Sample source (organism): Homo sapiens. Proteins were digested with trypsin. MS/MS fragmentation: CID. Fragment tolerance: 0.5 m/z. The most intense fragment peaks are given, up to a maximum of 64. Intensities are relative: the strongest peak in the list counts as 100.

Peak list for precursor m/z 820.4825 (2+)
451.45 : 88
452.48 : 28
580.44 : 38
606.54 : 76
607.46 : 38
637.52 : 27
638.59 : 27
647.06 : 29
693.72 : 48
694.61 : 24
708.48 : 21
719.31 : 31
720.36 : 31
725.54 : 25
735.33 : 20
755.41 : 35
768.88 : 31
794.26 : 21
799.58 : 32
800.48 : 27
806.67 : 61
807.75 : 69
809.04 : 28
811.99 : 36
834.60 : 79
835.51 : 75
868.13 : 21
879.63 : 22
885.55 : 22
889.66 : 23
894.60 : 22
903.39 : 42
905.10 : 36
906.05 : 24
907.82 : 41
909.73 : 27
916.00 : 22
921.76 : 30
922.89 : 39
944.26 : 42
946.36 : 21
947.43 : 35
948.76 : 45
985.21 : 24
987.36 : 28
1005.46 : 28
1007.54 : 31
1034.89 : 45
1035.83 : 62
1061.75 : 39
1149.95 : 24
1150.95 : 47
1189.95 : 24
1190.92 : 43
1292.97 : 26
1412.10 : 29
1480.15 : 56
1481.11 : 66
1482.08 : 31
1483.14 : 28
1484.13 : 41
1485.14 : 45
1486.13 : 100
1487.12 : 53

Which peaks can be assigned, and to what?
y(1) 451.45
y(2) 580.44
y(3) 693.72
y(4) 806.67
y(5) 921.76
y(6) 1034.89
y(7) 1149.95
b(2) 606.54
b(3) 719.31
b(4) 834.60
b(7) 1189.95
y(1) iso1 452.48
b(2) iso1 607.46
y(3) iso1 694.61

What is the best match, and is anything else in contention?
1. [TMTpro]-WDLDILEK[TMTpro], 99%